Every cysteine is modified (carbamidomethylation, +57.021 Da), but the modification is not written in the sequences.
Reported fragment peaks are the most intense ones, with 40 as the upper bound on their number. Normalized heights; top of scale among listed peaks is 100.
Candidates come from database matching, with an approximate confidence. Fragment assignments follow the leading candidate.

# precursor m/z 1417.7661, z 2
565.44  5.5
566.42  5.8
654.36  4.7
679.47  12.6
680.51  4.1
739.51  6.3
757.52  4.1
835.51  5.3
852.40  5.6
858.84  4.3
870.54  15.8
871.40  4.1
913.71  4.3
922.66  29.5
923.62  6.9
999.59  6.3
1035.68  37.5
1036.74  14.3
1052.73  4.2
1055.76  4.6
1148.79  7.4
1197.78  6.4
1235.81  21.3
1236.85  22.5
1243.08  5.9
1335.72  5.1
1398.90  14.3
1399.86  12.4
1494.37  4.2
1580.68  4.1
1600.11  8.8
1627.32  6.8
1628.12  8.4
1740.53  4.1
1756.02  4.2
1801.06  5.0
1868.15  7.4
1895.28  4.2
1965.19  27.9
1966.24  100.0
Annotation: 565.44 y5, 679.47 y6, 922.66 y8, 1035.68 y9, 1148.79 y10, 1235.81 y11, 1398.90 y12, 1868.15 y16, 1965.19 y17, 757.52 b7, 870.54 b8, 1600.11 b14, 739.51 b7-H2O, 1052.73 a10, 680.51 y6 isotope, 871.40 b8 isotope, 923.62 y8 isotope, 1036.74 y9 isotope, 1399.86 y12 isotope
Likeliest peptide: LNVDIDSLPLQDLYSIIQDNPGLLR[Label:13C(6)15N(4)] - probable, 90%
Precursor mass error: +2.7 ppm | Matched intensity: 52% | Bond coverage: 10 of 24 | Protein's organism: Staphylococcus aureus | Neutral mass: 2833.518 Da | Stretches of unproven order: L1-S7, L10-L13, Q18-D19, P21-R25

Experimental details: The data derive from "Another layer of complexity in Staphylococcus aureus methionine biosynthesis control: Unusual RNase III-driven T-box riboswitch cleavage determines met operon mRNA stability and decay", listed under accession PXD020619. Sample: Staphylococcus aureus subsp. aureus str. Newman. Digested with trypsin. For these spectra the fragmentation method was CID. Low-resolution MS/MS; allow 0.5 m/z on fragment masses.